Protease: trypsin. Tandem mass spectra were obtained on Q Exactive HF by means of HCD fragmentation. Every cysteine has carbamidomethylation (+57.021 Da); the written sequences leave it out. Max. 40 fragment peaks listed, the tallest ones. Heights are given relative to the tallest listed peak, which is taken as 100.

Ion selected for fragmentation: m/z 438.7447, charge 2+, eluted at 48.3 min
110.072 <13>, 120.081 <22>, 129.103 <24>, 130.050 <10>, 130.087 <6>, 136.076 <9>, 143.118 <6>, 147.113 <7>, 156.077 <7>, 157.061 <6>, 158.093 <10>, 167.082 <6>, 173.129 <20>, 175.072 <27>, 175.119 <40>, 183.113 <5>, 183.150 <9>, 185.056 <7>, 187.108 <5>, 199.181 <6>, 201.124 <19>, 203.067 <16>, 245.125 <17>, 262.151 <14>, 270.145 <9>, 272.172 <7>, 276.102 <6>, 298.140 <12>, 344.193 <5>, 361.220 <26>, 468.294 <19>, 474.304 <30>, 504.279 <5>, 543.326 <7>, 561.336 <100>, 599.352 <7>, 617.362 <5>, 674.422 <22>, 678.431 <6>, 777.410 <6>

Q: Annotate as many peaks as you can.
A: {"175.119": "y1 +R", "262.151": "y2 +S", "361.220": "y3 +V", "474.304": "y4 +L", "561.336": "y5 +S", "674.422": "y6 +L", "203.067": "b2 +DS", "158.093": "y1-NH3", "245.125": "y2-NH3", "344.193": "y3-NH3", "543.326": "y5-H2O", "185.056": "b2-H2O", "298.140": "b3-H2O", "175.072": "a2", "173.129": "int SL-CO", "183.113": "int SL-H2O", "187.108": "int VS", "201.124": "int SL"}

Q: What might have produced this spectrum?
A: {"DSLSLVSR": 0.99}

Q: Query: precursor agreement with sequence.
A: A theoretical m/z of 438.7429 puts the error at +4.1 ppm.